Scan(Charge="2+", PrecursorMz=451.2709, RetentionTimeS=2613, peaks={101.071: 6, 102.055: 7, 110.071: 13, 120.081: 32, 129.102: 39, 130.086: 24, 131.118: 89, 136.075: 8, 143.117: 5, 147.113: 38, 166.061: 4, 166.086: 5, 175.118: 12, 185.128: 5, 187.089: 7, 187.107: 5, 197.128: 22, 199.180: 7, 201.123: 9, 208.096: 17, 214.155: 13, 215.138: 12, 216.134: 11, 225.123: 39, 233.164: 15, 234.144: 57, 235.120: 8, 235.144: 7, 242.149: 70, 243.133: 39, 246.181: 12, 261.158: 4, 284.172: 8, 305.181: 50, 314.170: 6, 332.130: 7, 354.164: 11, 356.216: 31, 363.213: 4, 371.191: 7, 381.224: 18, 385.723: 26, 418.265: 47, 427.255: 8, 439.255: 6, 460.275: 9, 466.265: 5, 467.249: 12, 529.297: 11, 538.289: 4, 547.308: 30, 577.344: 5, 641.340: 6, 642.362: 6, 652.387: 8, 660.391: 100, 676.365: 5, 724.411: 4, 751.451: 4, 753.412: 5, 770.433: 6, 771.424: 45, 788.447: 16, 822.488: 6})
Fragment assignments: 147.113 = y1 +K | 234.144 = y2 +S | 305.181 = y3 +A | 418.265 = y4 +L | 547.308 = y5 +E | 660.391 = y6 +L | 788.447 = y7 +Q | 242.149 = b2 +LQ | 129.102 = y1-H2O | 130.086 = y1-NH3 | 216.134 = y2-H2O | 201.123 = y4-NH3²⁺ | 529.297 = y5-H2O | 770.433 = y7-H2O | 771.424 = y7-NH3 | 385.723 = y7-H2O²⁺ | 225.123 = b2-NH3 | 466.265 = b4-H2O | 467.249 = b4-NH3 | 214.155 = a2 | 185.128 = int. LA | 215.138 = int. LE-CO | 243.133 = int. LE | 314.170 = int. ELA | 356.216 = int. LEL | 371.191 = int. QLE | 427.255 = int. LELA | 101.071 = imm(Q) | 102.055 = imm(E)
Putative peptide: LQLELASK, 99%
Chemical formula: C40H72N10O13
Theoretical neutral mass: 900.5280 Da
Explained intensity: 66%
Cleavages seen: 7 of 7
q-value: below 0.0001
Precursor neutral mass: 900.527 Da
Stretches of unproven order: none

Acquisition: Sample source (organism): Drosophila melanogaster. Digestion was done with trypsin. MS2 spectra: HCD, acquired on Q Exactive.